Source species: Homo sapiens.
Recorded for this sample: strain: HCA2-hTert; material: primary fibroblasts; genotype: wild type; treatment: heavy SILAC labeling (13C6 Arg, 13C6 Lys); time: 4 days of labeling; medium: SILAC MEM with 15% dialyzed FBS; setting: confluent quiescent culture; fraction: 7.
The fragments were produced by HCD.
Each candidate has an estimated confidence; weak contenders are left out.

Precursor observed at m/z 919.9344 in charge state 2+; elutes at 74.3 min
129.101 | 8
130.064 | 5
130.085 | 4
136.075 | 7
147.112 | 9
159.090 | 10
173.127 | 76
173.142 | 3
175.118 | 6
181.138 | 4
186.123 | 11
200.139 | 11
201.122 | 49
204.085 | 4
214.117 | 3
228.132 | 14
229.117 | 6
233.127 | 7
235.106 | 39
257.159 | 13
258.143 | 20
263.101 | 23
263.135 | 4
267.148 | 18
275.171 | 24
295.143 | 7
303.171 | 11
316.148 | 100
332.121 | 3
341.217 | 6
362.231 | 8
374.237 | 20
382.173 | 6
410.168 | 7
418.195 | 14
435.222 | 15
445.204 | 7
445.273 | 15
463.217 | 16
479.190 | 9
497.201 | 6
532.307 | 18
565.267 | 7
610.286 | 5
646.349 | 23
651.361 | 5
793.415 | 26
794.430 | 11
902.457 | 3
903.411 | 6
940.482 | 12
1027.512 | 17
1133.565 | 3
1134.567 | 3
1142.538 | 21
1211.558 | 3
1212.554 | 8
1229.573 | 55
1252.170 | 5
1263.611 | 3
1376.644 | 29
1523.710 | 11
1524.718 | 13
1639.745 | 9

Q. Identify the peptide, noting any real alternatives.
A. SLDFFSDSFFNSAVQK, probability 0.99

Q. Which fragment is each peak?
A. y1 = 147.112 | y2 = 275.171 | y3 = 374.237 | y4 = 445.273 | y5 = 532.307 | y6 = 646.349 | y7 = 793.415 | y8 = 940.482 | y9 = 1027.512 | y10 = 1142.538 | y11 = 1229.573 | y12 = 1376.644 | y13 = 1523.710 | b2 = 201.122 | b3 = 316.148 | b4 = 463.217 | b5 = 610.286 | y1-18 = 129.101 | y1-17 = 130.085 | y2-18 = 257.159 | y2-17 = 258.143 | y11-18 = 1211.558 | y11-17 = 1212.554 | b4-18 = 445.204 | a2 = 173.127 | a4 = 435.222 | internal VQ-28 = 200.139 | internal VQ = 228.132 | internal LD = 229.117 | internal FS = 235.106 | internal DF = 263.101 | internal FF-28 = 267.148 | internal FF = 295.143 | internal FFS = 382.173 | internal DFF = 410.168 | internal DFFS = 497.201 | y13 M+1 = 1524.718

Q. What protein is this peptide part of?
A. Dolichyl-diphosphooligosaccharide--protein glycosyltransferase 48 kDa subunit (DDOST, P39656), residues 260 to 275.

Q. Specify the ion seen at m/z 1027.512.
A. The ion y9 accounts for m/z 1027.512: the last 9 residues (SFFNSAVQK), charge 1+.

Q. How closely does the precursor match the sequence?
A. The error is +1.1 ppm relative to the theoretical m/z of 919.9334.